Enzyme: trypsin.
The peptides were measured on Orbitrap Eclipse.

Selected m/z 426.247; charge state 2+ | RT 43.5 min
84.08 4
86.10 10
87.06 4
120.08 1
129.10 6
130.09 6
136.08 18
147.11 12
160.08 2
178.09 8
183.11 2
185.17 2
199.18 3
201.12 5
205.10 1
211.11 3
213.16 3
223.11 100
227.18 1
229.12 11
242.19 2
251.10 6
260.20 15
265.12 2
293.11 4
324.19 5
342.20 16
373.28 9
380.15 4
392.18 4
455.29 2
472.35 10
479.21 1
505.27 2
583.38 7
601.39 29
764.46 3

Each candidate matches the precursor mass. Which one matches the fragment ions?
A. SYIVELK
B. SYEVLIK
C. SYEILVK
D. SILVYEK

Option: B; peptide: SYEVLIK. b and y ions matched to peaks: 5 for A, 9 for B, 6 for C and 3 for D.

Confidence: 99%
Identified fragments: 84.08 is immonium K-NH3; 86.10 is immonium L/I; 129.10 is y1-H2O; 130.09 is y1-NH3; 136.08 is immonium Y; 147.11 is y1; 185.17 is VL-CO internal; 199.18 is LI-CO internal; 201.12 is EV-CO internal; 211.11 is EV-H2O internal; 213.16 is VL internal; 223.11 is a2; 227.18 is LI internal; 229.12 is EV internal; 242.19 is y2-H2O; 251.10 is b2; 260.20 is y2; 265.12 is YE-CO internal; 293.11 is YE internal; 324.19 is EVL-H2O internal; 342.20 is EVL internal; 373.28 is y3; 380.15 is b3; 392.18 is YEV internal; 455.29 is EVLI internal; 472.35 is y4; 479.21 is b4; 505.27 is YEVL internal; 583.38 is y5-H2O; 601.39 is y5; 764.46 is y6